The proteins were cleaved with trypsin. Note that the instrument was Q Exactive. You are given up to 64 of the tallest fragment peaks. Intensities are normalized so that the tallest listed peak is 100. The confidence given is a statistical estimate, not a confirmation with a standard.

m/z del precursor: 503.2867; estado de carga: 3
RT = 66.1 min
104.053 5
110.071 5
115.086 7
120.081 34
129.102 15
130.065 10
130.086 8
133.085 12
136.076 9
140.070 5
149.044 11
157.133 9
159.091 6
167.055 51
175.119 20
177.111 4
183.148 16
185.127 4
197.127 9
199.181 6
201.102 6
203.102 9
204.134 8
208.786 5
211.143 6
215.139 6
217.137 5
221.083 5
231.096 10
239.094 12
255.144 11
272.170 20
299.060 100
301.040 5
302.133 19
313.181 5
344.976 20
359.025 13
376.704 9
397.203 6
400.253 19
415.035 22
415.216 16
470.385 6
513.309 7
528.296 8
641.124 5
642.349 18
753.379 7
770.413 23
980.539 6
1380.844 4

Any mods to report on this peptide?
None to report.

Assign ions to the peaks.
  770.41 y6
  175.12 y1
  272.17 y2
  302.13 b3
  642.35 y5
  415.22 b4
  255.14 y2-NH3
  231.10 b2
  203.10 a2
  376.70 y6-H2O++
  528.30 b5
  753.38 y6-NH3
  513.31 y4
  980.54 y8
  397.20 b4-H2O

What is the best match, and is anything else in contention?
1. TEAILPIQEQIPR (confident, 99%)

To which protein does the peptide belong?
Transcription termination/antitermination protein NusA (nusA, A0A0K2GIS2), residues 157 to 169.